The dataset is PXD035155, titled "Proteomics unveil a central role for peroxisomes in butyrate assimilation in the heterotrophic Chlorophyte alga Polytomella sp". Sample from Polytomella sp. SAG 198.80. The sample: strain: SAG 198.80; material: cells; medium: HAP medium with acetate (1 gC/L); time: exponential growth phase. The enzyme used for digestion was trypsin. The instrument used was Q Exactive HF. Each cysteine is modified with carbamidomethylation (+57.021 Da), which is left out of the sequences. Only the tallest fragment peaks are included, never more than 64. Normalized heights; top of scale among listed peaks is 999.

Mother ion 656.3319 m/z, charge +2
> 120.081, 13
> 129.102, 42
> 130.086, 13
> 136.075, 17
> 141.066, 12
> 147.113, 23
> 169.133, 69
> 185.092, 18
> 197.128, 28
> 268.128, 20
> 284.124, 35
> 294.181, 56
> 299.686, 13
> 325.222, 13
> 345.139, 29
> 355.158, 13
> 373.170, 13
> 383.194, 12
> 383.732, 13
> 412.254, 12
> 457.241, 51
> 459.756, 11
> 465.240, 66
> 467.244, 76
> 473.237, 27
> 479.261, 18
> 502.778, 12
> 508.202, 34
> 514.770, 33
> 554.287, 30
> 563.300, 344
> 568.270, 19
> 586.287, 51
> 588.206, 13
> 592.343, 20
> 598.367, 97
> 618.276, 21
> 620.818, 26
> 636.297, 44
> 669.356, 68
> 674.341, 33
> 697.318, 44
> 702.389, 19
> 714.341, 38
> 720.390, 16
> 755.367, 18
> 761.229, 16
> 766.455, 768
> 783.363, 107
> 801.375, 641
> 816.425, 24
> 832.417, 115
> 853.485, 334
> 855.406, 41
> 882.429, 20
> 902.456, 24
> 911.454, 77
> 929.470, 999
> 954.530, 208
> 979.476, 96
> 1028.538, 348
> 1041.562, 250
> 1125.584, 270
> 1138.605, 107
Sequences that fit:
* ADPVKSQEYFK (confidence 0.99)
Modified residues: none
Elemental formula: C60H90N14O19
Theoretical neutral mass: 1310.6507 Da
Error: -1.1 ppm
Bonds covered: 10 of 10
Protein match: Peroxiredoxin (PPAR00522_LOCUS22015, A0A7S0YR55)
Order taken from the database: none
Peak assignments: imm. F (120.08), y(1)-18 (129.10), y(1)-17 (130.09), imm. Y (136.08), y(1) (147.11), internal-PV-28 (169.13), internal-PV (197.13), b(3) (284.12), y(2) (294.18), internal-PVK (325.22), internal-SQE (345.14), b(4) (383.19), internal-PVKS (412.25), y(3) (457.24), y(7)^2+ (465.24), internal-KSQE (473.24), internal-SQEY (508.20), y(8)^2+ (514.77), y(9)-18^2+ (554.29), y(9)^2+ (563.30), y(4)-18 (568.27), y(4) (586.29), y(10)^2+ (620.82), internal-PVKSQE (669.36), y(5)-17 (697.32), y(5) (714.34), y(6)-18 (783.36), y(6) (801.38), b(8) (855.41), y(7)-18 (911.45), y(7) (929.47), y(8) (1028.54), y(9) (1125.58)
Another precursor seems to contribute: ATPSTSPAPAIAAR, 2+, precursor 655.86. Ions: y(6) (598.37), y(8) (766.46), y(9) (853.49), y(10) (954.53), y(11) (1041.56)